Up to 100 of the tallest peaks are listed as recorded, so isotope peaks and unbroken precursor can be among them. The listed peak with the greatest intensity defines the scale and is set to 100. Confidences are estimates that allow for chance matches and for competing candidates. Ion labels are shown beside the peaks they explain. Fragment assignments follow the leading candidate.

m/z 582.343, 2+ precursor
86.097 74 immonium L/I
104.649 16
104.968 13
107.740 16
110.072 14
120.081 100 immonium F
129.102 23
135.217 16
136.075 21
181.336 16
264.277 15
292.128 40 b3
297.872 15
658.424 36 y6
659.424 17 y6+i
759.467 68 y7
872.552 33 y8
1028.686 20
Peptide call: SGFITSLIIGR
ID confidence: 90%
Molecular formula: C53H90N14O15; Monoisotopic mass: 1162.6710 Da; Measured neutral mass: 1162.671 Da; Order not shown by the fragments: S1-F3, S6-R11

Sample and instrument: Sample: Aspergillus brasiliensis CBS 101740. Recorded for this sample: strain: CBS 101740; material: conidia; treatment: untreated control; dose: 0 J/cm2. Proteins were cut into peptides with trypsin. Acquisition was done on Q Exactive HF.